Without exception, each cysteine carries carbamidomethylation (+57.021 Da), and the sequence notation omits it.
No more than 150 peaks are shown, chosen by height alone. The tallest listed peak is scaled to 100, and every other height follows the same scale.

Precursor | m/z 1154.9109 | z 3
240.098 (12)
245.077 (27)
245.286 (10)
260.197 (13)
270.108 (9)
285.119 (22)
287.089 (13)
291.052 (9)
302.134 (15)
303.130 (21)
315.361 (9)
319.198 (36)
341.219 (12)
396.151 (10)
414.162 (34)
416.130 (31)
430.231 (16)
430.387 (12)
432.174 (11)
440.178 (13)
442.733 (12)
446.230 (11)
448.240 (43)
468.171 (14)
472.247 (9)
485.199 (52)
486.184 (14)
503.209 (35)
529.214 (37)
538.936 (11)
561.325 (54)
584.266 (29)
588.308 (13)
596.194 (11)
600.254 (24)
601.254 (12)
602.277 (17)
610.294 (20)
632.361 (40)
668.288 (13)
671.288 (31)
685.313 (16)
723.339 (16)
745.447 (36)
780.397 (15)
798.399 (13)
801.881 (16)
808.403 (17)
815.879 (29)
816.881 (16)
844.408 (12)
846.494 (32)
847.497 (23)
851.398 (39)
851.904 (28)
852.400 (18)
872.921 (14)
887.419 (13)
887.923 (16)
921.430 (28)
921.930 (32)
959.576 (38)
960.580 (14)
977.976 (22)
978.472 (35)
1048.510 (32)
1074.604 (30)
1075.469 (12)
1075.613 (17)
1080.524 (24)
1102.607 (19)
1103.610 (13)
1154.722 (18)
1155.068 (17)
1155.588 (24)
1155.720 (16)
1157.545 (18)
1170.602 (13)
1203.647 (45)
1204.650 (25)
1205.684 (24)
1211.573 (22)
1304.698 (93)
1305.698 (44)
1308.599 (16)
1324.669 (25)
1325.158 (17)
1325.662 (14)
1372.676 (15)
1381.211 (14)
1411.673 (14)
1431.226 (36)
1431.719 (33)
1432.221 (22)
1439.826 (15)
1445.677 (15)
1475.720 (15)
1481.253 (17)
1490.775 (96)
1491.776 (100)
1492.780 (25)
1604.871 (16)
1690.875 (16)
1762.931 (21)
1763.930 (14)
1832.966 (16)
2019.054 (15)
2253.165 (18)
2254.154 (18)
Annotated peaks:
* 319.198 = y3 +TAK
* 448.240 = y4 +E
* 561.325 = y5 +L
* 632.361 = y6 +A
* 745.447 = y7 +L
* 846.494 = y8 +T
* 959.576 = y9 +L
* 1074.604 = y10 +D
* 1203.647 = y11 +E
* 1304.698 = y12 +T
* 1490.775 = y13 +W
* 1690.875 = y15 +SI
* 1832.966 = y17 +AA
* 1431.226 = y27^2
* 303.130 = b3 +SNT
* 432.174 = b4 +E
* 503.209 = b5 +A
* 602.277 = b6 +V
* 1211.573 = b12
* 1445.677 = b14 +PH
* 723.339 = b14^2
* 815.879 = b16^2 +GQ
* 851.398 = b17^2 +A
* 430.231 = y4-H2O
* 285.119 = b3-H2O
* 414.162 = b4-H2O
* 485.199 = b5-H2O
* 486.184 = b5-NH3
* 584.266 = b6-H2O
* 685.313 = b7-H2O
* 798.399 = b8-H2O
* 921.430 = b19-H2O^2
* 977.976 = b20-H2O^2
* 978.472 = b20-NH3^2
* 245.077 = internal ED
* 302.134 = internal TEA
* 847.497 = y8+i
* 851.904 = b17^2+i
* 852.400 = b17^2+2i
* 921.930 = b19-H2O^2+i
* 960.580 = y9+i
* 1075.613 = y10+i
* 1204.650 = y11+i
* 1305.698 = y12+i
* 1431.719 = y27^2+i
* 1432.221 = y27^2+2i
* 1491.776 = y13+i
* 1492.780 = y13+2i
Candidate: SNTEAVTLGNHSPHGQAASIWTEDLTLALETAK (prob. 99%)
Monoisotopic mass: 3461.7063 Da; Share of listed intensity explained: 61%; Source protein: Aldehyde dehydrogenase 16 family, member A1 (aldh16a1, A0A8C4HNL2); Organism: Dicentrarchus labrax

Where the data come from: Taxon: Dicentrarchus labrax. Conditions of this sample: material: liver; time: 85 days of feeding. Digestion was done with trypsin. These spectra were measured on Q Exactive.